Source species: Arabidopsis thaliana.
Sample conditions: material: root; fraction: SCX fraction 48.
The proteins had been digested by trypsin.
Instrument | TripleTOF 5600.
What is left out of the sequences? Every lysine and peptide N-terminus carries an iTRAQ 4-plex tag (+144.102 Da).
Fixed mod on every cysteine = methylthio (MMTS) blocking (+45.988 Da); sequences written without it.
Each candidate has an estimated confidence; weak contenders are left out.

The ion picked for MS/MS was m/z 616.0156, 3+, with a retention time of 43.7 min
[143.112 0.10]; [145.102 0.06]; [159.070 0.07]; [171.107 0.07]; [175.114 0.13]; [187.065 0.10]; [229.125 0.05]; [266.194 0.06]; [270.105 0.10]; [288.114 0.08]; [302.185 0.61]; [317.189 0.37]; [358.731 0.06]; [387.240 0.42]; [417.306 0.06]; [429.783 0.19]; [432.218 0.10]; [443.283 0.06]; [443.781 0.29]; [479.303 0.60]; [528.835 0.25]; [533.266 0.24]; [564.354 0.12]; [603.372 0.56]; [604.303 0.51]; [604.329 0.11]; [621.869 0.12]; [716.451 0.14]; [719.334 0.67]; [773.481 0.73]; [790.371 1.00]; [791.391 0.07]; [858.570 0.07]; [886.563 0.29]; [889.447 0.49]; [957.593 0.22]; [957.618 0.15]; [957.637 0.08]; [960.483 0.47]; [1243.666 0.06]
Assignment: KADIGIAVADATDAAR
Probability correct: 99%
PTMs: only the fixed ones | Calculated mass: 1845.0200 Da | Precursor error: +2.7 ppm | Matched intensity: 85% | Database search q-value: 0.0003 | Precursor neutral mass: 1845.025 Da | Order taken from the database: A2-D3, A14-R16
Explained peaks: b3^2 302.185, y3 317.189, b4^2 358.731, b5^2 387.240, b1 417.306, y4 432.218, b6^2 443.781, b7^2 479.303, b8^2 528.835, y5 533.266, b9^2 564.354, b3 603.372, y6 604.303, b10^2 621.869, b4 716.451, y7 719.334, b5 773.481, y8 790.371, a6 858.570, b6 886.563, y9 889.447, b7 957.593, y10 960.483, y13 1243.666